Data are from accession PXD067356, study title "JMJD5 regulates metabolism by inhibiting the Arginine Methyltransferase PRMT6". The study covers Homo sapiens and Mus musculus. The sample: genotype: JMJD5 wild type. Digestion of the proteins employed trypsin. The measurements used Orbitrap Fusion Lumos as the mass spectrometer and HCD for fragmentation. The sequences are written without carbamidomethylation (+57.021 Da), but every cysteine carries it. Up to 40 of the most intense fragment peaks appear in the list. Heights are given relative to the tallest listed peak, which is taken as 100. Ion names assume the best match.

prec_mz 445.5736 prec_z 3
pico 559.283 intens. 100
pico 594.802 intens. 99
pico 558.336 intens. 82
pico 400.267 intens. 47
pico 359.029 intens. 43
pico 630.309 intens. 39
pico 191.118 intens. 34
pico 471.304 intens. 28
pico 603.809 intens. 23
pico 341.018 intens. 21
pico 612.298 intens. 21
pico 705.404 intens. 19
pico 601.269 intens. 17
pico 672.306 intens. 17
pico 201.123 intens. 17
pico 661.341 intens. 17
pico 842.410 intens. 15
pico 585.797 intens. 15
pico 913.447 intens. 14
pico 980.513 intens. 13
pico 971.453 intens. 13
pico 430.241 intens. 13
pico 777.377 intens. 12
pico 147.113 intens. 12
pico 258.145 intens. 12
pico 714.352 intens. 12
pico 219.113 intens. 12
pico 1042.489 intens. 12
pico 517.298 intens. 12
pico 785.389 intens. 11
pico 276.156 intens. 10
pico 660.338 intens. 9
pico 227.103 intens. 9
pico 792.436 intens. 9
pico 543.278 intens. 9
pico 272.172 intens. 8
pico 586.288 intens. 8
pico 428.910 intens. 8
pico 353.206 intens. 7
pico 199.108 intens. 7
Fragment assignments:
y1 +K 147.113
y3 +PR 400.267
y4 +A 471.304
y5 +S 558.336
y6 +F 705.404
y6^2 353.206
y7 +S 792.436
y9 +ST 980.513
y11^2 +PE 603.809
b5 543.278
b6 +S 630.309
b7 +F 777.377
b11^2 594.802
b6-H2O 612.298
b11-H2O^2 585.797
b11-NH3^2 586.288
internal PE-CO 199.108
internal PE 227.103
Suggested sequence: KPESTSFSAPRK [very strong]
PTMs: none
Elemental formula: C58H95N17O19
Monoisotopic mass: 1333.6990 Da
Error: -0.0 ppm
Matched intensity: 52%
Cleavages seen: 8 of 11
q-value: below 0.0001
Protein match: HAUS augmin-like complex subunit 8 (HAUS8, Q9BT25)
Location: 126-137
Organism: Homo sapiens
Order taken from the database: P2-E3, S4-T5, P10-R11